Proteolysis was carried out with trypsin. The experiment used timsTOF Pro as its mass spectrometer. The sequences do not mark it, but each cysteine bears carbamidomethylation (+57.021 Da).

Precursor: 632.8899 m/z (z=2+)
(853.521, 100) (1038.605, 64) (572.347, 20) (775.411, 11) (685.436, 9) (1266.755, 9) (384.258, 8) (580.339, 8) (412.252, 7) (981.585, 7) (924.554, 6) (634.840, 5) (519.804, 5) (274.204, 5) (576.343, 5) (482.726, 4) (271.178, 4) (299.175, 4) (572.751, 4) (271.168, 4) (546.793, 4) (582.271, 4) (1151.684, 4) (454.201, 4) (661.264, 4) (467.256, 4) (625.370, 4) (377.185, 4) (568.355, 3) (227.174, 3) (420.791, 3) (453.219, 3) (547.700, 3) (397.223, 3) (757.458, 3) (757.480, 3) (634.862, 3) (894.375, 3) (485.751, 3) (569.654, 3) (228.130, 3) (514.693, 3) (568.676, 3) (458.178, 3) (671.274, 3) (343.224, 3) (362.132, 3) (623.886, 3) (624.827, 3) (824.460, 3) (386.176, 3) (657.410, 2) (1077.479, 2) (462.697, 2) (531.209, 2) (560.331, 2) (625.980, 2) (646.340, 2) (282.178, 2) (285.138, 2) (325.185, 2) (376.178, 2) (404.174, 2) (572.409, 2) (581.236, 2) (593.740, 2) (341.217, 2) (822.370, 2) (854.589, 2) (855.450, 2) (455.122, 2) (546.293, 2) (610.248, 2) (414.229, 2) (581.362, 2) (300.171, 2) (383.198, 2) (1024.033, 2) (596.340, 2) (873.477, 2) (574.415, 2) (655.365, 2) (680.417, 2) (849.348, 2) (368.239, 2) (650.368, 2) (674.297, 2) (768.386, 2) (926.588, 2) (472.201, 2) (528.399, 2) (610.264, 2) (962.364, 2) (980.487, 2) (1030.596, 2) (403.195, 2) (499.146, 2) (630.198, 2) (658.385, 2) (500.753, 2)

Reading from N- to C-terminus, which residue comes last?
Arginine, symbol R.

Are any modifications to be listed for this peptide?
No, none to report.

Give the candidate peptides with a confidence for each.
IIGGAPALGAAVVR [very high]

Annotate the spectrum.
  227.17 b(2)
  282.18 PAL internal
  341.22 b(4)
  343.22 y(7) 2+
  384.26 a(5)
  412.25 b(5)
  519.80 y(12) 2+
  572.35 y(6)
  576.34 y(13) 2+
  580.34 b(7)
  623.89 prec-H2O 2+
  685.44 y(7)
  853.52 y(9)
  924.55 y(10)
  981.59 y(11)
  1038.61 y(12)
  1151.68 y(13)